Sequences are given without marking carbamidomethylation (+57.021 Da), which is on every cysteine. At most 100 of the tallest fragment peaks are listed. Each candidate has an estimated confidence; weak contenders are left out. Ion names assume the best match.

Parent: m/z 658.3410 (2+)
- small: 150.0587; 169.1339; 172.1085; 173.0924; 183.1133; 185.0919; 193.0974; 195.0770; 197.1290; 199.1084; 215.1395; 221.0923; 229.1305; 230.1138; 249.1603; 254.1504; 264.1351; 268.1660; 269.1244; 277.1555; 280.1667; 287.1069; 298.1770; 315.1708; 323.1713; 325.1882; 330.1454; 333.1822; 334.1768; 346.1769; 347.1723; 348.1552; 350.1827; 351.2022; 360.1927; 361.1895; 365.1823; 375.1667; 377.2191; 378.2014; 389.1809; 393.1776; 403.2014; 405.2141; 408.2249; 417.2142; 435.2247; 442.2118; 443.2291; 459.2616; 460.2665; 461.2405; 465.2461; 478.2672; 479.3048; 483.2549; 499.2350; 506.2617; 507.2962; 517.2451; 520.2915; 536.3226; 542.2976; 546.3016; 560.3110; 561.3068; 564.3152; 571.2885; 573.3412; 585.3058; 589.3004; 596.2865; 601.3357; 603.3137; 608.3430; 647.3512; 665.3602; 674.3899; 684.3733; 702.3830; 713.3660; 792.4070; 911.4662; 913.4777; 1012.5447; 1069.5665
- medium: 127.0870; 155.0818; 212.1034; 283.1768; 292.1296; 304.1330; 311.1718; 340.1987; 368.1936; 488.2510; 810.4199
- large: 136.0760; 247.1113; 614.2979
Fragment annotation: 150.0587 (y1 +M), 247.1113 (y2 +P), 304.1330 (y3 +G), 403.2014 (y4 +V), 517.2451 (y6 +GG), 614.2979 (y7 +P), 713.3660 (y8 +V), 810.4199 (y9 +P), 911.4662 (y10 +T), 292.1296 (b3 +AGY), 405.2141 (b4 +I), 506.2617 (b5 +T), 603.3137 (b6 +P), 702.3830 (b7 +V), 913.4777 (b10 +PGG), 1012.5447 (b11 +V), 1069.5665 (b12 +G), 488.2510 (b5-H2O), 585.3058 (b6-H2O), 684.3733 (b7-H2O), 264.1351 (a3), 377.2191 (a4), 478.2672 (a5), 674.3899 (a7), 127.0870 (int PG-CO), 155.0818 (int PG), 169.1339 (int PV-CO), 193.0974 (int GY-CO), 197.1290 (int PV), 199.1084 (int TP), 212.1034 (int PGG), 215.1395 (int IT), 221.0923 (int GY), 249.1603 (int YI-CO), 254.1504 (int VPG), 277.1555 (int YI), 280.1667 (int TPV-H2O), 298.1770 (int TPV), 311.1718 (int VPGG), 334.1768 (int GYI), 351.2022 (int PVPG), 360.1927 (int YIT-H2O), 368.1936 (int PGGVG), 378.2014 (int YIT), 408.2249 (int PVPGG), 435.2247 (int GYIT), 465.2461 (int PGGVGP), 507.2962 (int PVPGGV), 136.0760 (imm(Y))
Sequence: AGYITPVPGGVGPM, probability 99%
Modified residues: none
Calculated monoisotopic mass: 1314.6642 Da
Source protein: Bifunctional methylenetetrahydrofolate dehydrogenase/cyclohydrolase, mitochondrial (MTHFD2, P13995)
Residues: 302-315
Protein's organism: Homo sapiens
Observed mass: 1314.667 Da

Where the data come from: Taxon: Homo sapiens. Fragmentation: HCD.